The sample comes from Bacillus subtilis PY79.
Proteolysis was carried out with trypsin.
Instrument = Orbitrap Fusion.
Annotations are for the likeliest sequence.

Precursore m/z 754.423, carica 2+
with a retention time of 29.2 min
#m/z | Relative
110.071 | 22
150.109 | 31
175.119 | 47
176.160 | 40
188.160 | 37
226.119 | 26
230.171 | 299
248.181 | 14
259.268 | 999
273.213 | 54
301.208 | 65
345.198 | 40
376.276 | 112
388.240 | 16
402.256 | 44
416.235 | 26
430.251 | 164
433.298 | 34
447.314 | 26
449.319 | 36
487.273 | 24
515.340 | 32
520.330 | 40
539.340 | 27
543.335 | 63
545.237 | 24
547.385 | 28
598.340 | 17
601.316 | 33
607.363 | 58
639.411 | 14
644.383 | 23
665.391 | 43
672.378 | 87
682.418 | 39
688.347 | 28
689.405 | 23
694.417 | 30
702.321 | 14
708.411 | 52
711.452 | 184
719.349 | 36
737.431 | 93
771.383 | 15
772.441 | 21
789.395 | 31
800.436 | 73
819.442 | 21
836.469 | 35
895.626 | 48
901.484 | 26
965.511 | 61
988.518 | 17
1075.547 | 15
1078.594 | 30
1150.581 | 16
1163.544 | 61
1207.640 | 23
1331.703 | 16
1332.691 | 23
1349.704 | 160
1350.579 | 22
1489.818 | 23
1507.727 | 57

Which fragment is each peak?
376.276 y1 | 433.298 y2 | 520.330 y3 | 607.363 y4 | 708.411 y5 | 836.469 y6 | 965.511 y7 | 1078.594 y8 | 1207.640 y9 | 301.208 b1 | 430.251 b2 | 543.335 b3 | 672.378 b4 | 800.436 b5 | 901.484 b6 | 988.518 b7 | 1075.547 b8 | 819.442 y6-NH3 | 273.213 a1 | 402.256 a2 | 515.340 a3 | 644.383 a4 | 772.441 a5 | 230.171 cleaved tag

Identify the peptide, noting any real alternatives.
1) [TMT6plex]-AEIEQTSSGK[TMT6plex] (near certain, 99%)
Looks chimeric with: [TMT6plex]-DAANSTPQFGDR (2+, m/z 754.37): 175.119 y1 | 416.235 b2 | 487.273 b3 | 601.316 b4 | 688.347 b5 | 719.349 y6 | 789.395 b6 | 1163.544 y11